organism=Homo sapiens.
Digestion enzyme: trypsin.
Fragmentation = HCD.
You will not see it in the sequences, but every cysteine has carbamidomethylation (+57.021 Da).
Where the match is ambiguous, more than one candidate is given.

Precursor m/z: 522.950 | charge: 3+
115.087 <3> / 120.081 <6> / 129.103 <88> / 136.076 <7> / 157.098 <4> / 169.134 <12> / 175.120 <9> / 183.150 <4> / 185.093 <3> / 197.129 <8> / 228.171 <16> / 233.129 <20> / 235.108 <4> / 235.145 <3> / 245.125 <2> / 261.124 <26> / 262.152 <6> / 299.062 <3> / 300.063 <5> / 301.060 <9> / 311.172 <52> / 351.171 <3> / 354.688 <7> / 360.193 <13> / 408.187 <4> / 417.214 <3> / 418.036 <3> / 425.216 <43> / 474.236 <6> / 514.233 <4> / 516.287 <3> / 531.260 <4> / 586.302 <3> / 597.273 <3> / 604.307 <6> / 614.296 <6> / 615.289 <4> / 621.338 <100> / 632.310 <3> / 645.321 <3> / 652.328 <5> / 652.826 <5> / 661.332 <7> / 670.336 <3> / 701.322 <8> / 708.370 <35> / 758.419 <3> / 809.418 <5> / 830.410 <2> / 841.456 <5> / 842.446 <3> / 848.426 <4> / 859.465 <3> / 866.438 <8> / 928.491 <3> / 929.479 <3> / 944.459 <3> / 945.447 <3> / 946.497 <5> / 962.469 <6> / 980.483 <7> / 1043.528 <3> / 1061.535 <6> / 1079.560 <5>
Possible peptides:
1. VKPYVNGTSPVYSR (prob. 98%)
PTMs: none
Molecular formula: C71H111N19O21
Calculated mass: 1565.8202 Da
Observed mass: 1565.828 Da
Peak identities: 136.076 is Imm-Y | 157.098 is int SP-28 | 169.134 is int PV-28 | 175.120 is y1 | 185.093 is int SP | 197.129 is int PV | 228.171 is b2 | 233.129 is int PY-28 | 245.125 is y2-17 | 261.124 is int PY | 262.152 is y2 | 311.172 is y5^2 | 354.688 is y6^2 | 360.193 is int PYV | 408.187 is y3-17 | 425.216 is y3 | 474.236 is int PYVN | 531.260 is int PYVNG | 604.307 is y5-17 | 621.338 is y5 | 632.310 is int PYVNGT | 661.332 is y12-18^2 | 670.336 is y12^2 | 708.370 is y6 | 758.419 is b7 | 809.418 is y7 | 841.456 is b8-18 | 842.446 is b8-17 | 848.426 is y8-18 | 859.465 is b8 | 866.438 is y8 | 928.491 is b9-18 | 929.479 is b9-17 | 946.497 is b9 | 962.469 is y9-18 | 980.483 is y9 | 1061.535 is y10-18 | 1079.560 is y10